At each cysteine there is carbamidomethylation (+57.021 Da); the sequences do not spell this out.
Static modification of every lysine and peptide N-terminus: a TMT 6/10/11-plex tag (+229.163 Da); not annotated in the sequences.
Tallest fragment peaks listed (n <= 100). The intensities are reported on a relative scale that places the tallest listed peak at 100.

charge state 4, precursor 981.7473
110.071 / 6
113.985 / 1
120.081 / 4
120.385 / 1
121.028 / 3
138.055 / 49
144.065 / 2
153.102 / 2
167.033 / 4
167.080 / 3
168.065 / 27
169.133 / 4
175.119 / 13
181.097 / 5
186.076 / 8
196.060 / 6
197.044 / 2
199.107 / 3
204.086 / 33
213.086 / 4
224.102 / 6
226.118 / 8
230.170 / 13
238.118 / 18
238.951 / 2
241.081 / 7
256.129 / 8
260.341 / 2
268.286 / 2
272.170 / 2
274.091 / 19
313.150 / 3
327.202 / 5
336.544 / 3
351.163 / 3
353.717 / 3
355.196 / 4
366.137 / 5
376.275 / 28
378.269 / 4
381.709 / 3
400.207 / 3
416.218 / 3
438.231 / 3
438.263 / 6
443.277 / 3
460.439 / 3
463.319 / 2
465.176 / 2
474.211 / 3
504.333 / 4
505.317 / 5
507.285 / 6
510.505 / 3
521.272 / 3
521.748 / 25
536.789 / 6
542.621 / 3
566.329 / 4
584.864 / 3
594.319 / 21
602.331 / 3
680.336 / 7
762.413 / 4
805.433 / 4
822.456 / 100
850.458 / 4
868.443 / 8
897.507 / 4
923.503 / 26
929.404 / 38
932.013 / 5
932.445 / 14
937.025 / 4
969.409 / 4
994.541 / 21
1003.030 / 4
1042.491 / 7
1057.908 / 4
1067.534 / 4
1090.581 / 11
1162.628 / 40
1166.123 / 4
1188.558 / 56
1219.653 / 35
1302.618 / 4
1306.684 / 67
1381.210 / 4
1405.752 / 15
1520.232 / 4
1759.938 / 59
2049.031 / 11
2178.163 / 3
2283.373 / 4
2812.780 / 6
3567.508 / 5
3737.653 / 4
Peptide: AHSS(+79.97)PASLQLGAVSPGTLT(+79.97)PTGVVSGPAATPTAQHLR
P(correct): 25%
Other possibilities: AHSS(+79.97)PASLQLGAVS(+79.97)PGTLTPTGVVSGPAATPTAQHLR - 20%; AHS(+79.97)SPASLQLGAVSPGTLT(+79.97)PTGVVSGPAATPTAQHLR - 15%; AHS(+79.97)SPASLQLGAVS(+79.97)PGTLTPTGVVSGPAATPTAQHLR - 15%; something unlisted - 25%
Neutral mass: 3922.960 Da
Peak identities (top candidate):
110.071 → H immonium
175.119 → y1
181.097 → internal PT-H2O
199.107 → internal PT
226.118 → internal GPA
230.170 → intact tag
238.118 → internal PAS-H2O
256.129 → internal PAS
313.150 → internal SGPA
355.196 → internal AVSP
381.709 → b6-H3PO4²⁺
438.231 → internal PAATP
438.263 → b2
474.211 → b7²⁺
507.285 → b3-H2O
521.748 → b8-H2O²⁺
594.319 → b4-H3PO4
602.331 → b10-H3PO4²⁺
762.413 → b6-H3PO4
805.433 → y7-NH3
822.456 → y7
923.503 → y8
929.404 → b7-H2O
994.541 → y9
1042.491 → b8-H2O
1090.581 → b9-H3PO4
1162.628 → y11
1188.558 → b9
1219.653 → y12
1306.684 → y13
1381.210 → b27-H3PO4²⁺
1405.752 → y14
1759.938 → y18

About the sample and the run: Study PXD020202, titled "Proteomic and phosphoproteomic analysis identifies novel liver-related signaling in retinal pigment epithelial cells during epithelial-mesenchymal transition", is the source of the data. Source organism: Homo sapiens. Conditions of this sample: strain: hiPSC-derived retinal pigment epithelium (from IMR-90 fibroblast iPSCs); material: cells. Peptides were produced with trypsin as the protease. Acquired on Q Exactive. The peak lists were processed by MaxQuant, which moves fragments of known charge to their 1+ m/z.